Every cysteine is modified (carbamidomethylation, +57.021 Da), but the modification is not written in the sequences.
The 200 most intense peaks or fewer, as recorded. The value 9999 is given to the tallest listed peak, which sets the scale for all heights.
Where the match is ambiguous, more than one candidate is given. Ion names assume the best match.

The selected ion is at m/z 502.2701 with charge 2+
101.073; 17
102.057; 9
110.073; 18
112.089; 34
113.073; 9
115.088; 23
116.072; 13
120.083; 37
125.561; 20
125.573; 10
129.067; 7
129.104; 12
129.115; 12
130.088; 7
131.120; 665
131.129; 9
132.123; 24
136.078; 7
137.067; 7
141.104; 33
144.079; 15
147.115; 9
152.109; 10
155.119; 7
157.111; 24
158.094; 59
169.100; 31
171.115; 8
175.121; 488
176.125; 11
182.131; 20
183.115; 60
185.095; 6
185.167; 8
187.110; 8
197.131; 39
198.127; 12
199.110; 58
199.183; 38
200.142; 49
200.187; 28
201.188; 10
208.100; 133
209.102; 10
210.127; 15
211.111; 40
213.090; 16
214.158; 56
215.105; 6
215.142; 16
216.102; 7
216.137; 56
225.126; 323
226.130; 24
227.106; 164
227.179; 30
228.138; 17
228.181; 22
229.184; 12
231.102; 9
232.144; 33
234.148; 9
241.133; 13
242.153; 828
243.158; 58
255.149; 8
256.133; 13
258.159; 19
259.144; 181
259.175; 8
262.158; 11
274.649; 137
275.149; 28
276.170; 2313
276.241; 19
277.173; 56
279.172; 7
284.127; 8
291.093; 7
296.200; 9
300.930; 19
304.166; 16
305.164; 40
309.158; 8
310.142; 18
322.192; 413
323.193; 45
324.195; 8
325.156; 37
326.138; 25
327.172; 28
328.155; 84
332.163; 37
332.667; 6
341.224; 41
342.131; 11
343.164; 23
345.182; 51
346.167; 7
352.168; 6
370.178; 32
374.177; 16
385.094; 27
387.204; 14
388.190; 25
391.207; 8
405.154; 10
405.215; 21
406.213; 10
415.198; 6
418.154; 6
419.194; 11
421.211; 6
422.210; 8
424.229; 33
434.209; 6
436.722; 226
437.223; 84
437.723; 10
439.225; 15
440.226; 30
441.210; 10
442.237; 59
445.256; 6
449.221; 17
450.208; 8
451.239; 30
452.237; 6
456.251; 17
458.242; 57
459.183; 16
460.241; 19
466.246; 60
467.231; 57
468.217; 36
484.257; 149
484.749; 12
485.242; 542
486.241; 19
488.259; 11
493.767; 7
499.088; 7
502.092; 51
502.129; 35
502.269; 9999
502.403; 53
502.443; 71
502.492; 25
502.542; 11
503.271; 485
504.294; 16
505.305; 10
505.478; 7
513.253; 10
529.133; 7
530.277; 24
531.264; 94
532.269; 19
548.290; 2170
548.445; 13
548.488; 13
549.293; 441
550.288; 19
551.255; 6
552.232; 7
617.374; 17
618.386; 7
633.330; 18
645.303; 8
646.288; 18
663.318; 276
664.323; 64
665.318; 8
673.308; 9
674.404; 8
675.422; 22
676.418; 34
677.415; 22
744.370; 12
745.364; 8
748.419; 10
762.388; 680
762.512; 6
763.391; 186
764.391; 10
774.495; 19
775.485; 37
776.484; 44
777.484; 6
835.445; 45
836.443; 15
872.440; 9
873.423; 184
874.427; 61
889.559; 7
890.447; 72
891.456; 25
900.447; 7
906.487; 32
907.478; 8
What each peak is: y1 +R (175.12), y2 +F (322.19), y3 +E (451.24), y4 +P (548.29), y4(2+) (274.65), y5 +D (663.32), y5(2+) (332.16), y6 +V (762.39), y7 +Q (890.45), b2 +LQ (242.15), b3 +V (341.22), b4 +D (456.25), y1-18 (157.11), y1-17 (158.09), y2-17 (305.16), y3-17 (434.21), y4-18 (530.28), y4-17 (531.26), y5-18 (645.30), y5-17 (646.29), y6-18 (744.37), y6-17 (745.36), y7-18 (872.44), y7-17 (873.42), y7-18(2+) (436.72), b2-17 (225.13), b4-17 (439.23), a2 (214.16), prec(2+) (502.27), int. DP-28 (185.10), int. VD-28 (187.11), int. PE-28 (199.11), int. QV-28 (200.14), int. DP (213.09), int. VD (215.11), int. PE (227.11), int. QV (228.14), int. QVD (343.16), int. PEF (374.18), imm(Q) (101.07), imm(E) (102.06), imm(R-17) (112.09), imm(F) (120.08), imm(R) (129.12), y1 iso1 (176.13), b2-17 iso1 (226.13), b2 iso1 (243.16), y4(2+) iso1 (275.15), y2 iso1 (323.19), y2 iso2 (324.20), y5(2+) iso1 (332.67), y7-18(2+) iso1 (437.22), y7-18(2+) iso2 (437.72), y4-17 iso1 (532.27), y4 iso1 (549.29), y5 iso1 (664.32), y6 iso1 (763.39), y6 iso2 (764.39), y7-17 iso1 (874.43), y7 iso1 (891.46)
Suggested sequence: LQVDPEFR
P(correct): 99%
Alternative assignments: -
Modified residues: none | Elemental formula: C45H70N12O14 | Intensity explained: 72% | Backbone bonds with an ion: 7 of 7 | Protein match: Small ribosomal subunit protein uS9 (rpsI, A0A2R7ZUI6) | Protein positions: 88-95 | Taxon: Carnobacterium divergens | Cleavage: one end was not made by the enzyme | Residues whose order the peaks leave open: none

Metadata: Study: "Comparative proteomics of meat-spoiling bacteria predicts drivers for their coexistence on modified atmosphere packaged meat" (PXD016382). Experimental condition: material: bacterial cells; medium: meat simulation medium; time: exponential growth phase. The peptides result from digestion with trypsin. Note that the data were acquired on Q Exactive HF-X with HCD fragmentation.